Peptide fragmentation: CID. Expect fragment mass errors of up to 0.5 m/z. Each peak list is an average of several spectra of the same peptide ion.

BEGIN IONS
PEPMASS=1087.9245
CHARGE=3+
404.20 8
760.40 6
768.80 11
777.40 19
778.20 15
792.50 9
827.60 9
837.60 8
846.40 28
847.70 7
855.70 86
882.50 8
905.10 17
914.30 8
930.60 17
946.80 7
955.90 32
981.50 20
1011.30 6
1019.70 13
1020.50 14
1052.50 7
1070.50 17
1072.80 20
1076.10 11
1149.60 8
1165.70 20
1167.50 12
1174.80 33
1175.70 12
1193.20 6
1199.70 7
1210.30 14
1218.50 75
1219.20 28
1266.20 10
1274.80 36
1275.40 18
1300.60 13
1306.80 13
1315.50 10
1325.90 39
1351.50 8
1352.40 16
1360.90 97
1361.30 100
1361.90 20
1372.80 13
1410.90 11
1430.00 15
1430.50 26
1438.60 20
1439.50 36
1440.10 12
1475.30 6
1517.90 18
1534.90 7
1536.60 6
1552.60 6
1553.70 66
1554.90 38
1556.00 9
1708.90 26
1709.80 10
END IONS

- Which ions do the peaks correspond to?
  y(3) 404.20 | y(6) 760.40 | y(8) 930.60 | y(11) 1199.70 | y(12) 1300.60 | y(15) 1553.70 | y(16)++ 855.70 | y(17)++ 905.10 | y(18)++ 955.90 | y(19)++ 1019.70 | y(21)++ 1174.80 | y(22)++ 1218.50 | y(23)++ 1274.80 | y(25)++ 1360.90 | y(29)++ 1517.90 | b(9) 827.60 | b(10) 914.30 | b(15) 1552.60 | b(16) 1708.90 | b(19)++ 981.50 | y(18)-H2O++ 946.80 | y(21)-H2O++ 1165.70 | b(15)-H2O 1534.90 | b(21)-H2O++ 1072.80 | b(26)-H2O++ 1306.80 | y(15)++ or b(15)++ 777.40 | b(28)++ or y(27)-H2O++ 1430.00 | b(16) 13C 1709.80

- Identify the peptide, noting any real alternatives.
  INSAGVATLSYFQTVRPGVTVGLGLQLDTQR
Estimated probability: 99%

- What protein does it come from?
  Non-selective voltage-gated ion channel (por1, Q9P544), residues 236 to 266.

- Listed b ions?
  b9, b10, b15, b16 and b19.

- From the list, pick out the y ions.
  y3, y6, y8, y11, y12, y15, y16, y17, y18, y19, y21, y22, y23, y25 and y29.